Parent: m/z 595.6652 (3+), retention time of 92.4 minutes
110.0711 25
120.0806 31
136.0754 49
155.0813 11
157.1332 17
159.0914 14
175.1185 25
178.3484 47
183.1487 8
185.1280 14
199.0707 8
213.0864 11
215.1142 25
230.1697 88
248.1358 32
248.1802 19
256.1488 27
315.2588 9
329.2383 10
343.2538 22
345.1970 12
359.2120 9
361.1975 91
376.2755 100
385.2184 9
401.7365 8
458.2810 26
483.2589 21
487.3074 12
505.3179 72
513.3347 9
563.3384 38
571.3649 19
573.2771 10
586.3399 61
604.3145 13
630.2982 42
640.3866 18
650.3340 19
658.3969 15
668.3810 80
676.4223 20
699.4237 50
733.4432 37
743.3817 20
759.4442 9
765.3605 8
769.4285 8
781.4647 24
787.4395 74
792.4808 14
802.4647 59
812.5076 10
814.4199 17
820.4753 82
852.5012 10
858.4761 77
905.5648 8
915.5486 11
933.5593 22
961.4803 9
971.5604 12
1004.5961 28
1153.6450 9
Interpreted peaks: 159.0914 is imm. W, 175.1185 is y(1), 230.1697 is cleaved tag, 329.2383 is b(1), 361.1975 is y(2), 458.2810 is b(2), 571.3649 is b(3), 573.2771 is y(4), 630.2982 is y(5), 640.3866 is b(4)-H2O, 658.3969 is b(4), 743.3817 is y(6), 759.4442 is a(5), 769.4285 is b(5)-H2O, 787.4395 is b(5), 814.4199 is y(7), 858.4761 is b(6), 971.5604 is b(7)
Best hit: (tmt)-VELSEALALGPDWR
Match confidence: 90%
Lower-ranked matches: none
Modifications: a TMT 6/10/11-plex tag on the N-terminus
Bonds covered: 12 of 13
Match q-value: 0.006
Protein match: U8 snoRNA-decapping enzyme (Nudt16, Q6P3D0)
Precursor neutral mass: 1783.974 Da

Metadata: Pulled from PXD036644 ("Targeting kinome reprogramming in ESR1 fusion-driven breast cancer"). The study covers Homo sapiens and Mus musculus. The sample: material: patient-derived xenograft tumor; clinical group: ER-positive breast cancer; fraction: 04. The digest was prepared with trypsin. Instrument: LTQ Orbitrap, HCD.